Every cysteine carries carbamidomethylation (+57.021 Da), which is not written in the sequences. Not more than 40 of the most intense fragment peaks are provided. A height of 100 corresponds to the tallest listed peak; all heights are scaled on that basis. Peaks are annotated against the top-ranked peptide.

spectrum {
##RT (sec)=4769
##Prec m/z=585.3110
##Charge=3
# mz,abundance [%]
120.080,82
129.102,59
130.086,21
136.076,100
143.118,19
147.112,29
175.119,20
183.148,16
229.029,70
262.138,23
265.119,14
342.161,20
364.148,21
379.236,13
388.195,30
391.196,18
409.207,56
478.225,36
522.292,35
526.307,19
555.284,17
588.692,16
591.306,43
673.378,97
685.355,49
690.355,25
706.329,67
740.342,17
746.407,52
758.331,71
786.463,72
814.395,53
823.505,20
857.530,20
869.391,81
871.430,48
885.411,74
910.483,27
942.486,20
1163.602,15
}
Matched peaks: y1 +R at 175.119, y3 +SE at 391.196, y4 +S at 478.225, y5 +I at 591.306, y6 +D at 706.329, y7 +Y at 869.391, b5 at 526.307, b6 +F at 673.378, b7 +L at 786.463, b10 +VYD at 1163.602, imm F at 120.080, imm Y at 136.076
Candidates:
#1 RAQGIFLVYDISSER (99%)
Modified residues: none | Intensity explained: 41% | Bond coverage: 9 of 14 | Protein's organism: Homo sapiens | Neutral mass: 1752.911 Da
Likely co-fragmented peptide: KMGAPESGLAEYLFDK/3 at m/z 585.96, with y1 at 147.112, y2 at 262.138, y3 at 409.207, y4 at 522.292, y5 at 685.355, y6 at 814.395, b9 at 871.430

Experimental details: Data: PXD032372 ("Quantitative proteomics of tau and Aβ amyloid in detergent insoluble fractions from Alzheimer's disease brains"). The sample originates from Homo sapiens. Recorded for this sample: material: frontal cortex; clinical group: Alzheimer's disease. Proteins were cut into peptides with trypsin. Acquisition details: instrument Orbitrap Eclipse, fragmentation HCD.